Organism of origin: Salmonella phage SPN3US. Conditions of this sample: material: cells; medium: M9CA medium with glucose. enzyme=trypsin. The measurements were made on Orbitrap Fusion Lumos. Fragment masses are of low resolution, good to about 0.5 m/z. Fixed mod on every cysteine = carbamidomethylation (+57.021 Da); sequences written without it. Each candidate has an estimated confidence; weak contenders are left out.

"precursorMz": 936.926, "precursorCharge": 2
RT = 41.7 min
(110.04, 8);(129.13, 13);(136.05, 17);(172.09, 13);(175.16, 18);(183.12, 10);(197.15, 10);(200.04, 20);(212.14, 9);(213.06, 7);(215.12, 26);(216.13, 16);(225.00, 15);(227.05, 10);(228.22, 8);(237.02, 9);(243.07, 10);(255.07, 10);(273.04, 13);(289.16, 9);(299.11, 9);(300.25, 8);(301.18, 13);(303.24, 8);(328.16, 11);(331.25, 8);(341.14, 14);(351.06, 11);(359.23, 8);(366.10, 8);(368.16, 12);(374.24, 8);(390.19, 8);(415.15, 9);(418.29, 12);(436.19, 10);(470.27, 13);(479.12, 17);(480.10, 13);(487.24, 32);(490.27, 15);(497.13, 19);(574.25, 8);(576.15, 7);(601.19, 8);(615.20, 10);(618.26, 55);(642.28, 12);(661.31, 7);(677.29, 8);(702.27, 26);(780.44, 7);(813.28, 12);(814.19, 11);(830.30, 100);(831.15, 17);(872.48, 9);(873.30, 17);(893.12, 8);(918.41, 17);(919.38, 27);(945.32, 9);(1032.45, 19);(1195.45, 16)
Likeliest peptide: ELGNTYYSDPDMPSRK - 99%
PTMs: none
Theoretical neutral mass: 1871.8360 Da
Bonds covered: 10 of 15
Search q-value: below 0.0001
Peak identities:
129.13,y1-H2O
136.05,immonium Y
215.12,a2
225.00,b2-H2O
243.07,b2
303.24,y2
390.19,y3
487.24,y4
497.13,b5-H2O
601.19,y5-NH3
618.26,y5
661.31,b6-NH3
813.28,a7 or y7-NH3
830.30,y7
831.15,y7 iso1
872.48,y15(2+)
945.32,y8
1032.45,y9
1195.45,y10